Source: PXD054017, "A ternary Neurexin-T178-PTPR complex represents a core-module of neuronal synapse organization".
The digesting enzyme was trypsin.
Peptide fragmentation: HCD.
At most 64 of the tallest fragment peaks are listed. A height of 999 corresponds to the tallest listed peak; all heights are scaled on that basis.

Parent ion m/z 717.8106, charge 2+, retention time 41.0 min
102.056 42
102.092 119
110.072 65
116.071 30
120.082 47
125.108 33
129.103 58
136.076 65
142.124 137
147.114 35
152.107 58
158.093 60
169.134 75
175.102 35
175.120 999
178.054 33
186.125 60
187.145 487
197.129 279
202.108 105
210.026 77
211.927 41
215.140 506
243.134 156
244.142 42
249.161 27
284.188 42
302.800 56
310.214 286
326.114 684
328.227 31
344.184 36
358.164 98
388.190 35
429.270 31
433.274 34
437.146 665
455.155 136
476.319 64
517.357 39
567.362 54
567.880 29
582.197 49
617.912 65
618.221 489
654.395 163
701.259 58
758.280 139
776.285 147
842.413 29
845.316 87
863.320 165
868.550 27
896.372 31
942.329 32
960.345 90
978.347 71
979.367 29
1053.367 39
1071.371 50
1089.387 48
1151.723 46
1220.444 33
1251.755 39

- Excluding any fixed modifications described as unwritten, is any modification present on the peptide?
  Yes, the peptide has trioxidation on C11.

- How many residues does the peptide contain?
  Number of residues: 12.

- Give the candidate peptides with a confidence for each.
  LTLEDSGTYEC[Trioxidation]R
Confidence: fairly high

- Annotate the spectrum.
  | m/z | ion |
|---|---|
| 102.056 | E immonium |
| 136.076 | Y immonium |
| 158.093 | y1-NH3 |
| 175.120 | y1 |
| 187.145 | a2 |
| 197.129 | b2-H2O |
| 215.140 | b2 |
| 243.134 | internal-LE |
| 310.214 | b3-H2O |
| 326.114 | y2 |
| 328.227 | b3 |
| 344.184 | internal-TLE |
| 358.164 | internal-LED |
| 437.146 | y3-H2O |
| 455.155 | y3 |
| 618.221 | y4 |
| 701.259 | y5-H2O |
| 758.280 | y6-H2O |
| 776.285 | y6 |
| 845.316 | y7-H2O |
| 863.320 | y7 |
| 960.345 | y8-H2O |
| 978.347 | y8 |
| 1089.387 | y9-H2O |